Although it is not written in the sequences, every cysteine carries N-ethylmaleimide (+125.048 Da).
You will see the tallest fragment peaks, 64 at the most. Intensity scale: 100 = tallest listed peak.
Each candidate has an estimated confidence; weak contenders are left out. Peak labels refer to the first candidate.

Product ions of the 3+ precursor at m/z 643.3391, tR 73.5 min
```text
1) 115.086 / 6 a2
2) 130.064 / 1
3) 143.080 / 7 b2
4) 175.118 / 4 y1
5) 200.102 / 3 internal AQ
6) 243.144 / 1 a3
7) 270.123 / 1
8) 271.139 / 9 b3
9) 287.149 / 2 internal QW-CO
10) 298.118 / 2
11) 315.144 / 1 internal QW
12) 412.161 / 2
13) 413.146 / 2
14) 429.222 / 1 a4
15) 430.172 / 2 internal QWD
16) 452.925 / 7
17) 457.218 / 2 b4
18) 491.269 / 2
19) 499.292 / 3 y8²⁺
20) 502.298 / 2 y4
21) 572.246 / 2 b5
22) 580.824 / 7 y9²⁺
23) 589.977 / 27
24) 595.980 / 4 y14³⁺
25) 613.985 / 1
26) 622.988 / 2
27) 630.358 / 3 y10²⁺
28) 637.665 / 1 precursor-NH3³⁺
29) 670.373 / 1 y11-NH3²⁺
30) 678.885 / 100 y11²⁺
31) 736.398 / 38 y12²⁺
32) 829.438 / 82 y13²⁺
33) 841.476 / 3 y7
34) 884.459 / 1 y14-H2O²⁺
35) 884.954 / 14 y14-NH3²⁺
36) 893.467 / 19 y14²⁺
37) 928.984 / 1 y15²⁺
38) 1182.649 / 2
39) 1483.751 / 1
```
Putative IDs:
1. AAQWDPVYRPLELVDR [99%]
Theoretical neutral mass: 1926.9952 Da; Explained intensity: 86%; Observed mass: 1926.995 Da; Order not shown by the fragments: P10-E12, L13-D15

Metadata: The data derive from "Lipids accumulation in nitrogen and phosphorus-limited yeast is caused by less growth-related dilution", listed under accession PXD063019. Organisms in this study: Yarrowia lipolytica and Rhodotorula toruloides. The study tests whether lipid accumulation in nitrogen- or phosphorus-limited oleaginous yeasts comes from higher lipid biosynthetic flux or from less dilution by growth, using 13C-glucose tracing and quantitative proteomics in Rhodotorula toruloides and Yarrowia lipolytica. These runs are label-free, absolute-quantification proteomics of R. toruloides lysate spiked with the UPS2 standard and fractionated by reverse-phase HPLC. Experimental condition: strain: IFO0880; material: cells; method: label-free data-dependent acquisition, Orbitrap Fusion Lumos. The proteins were cleaved with trypsin. Fragmentation was done with HCD.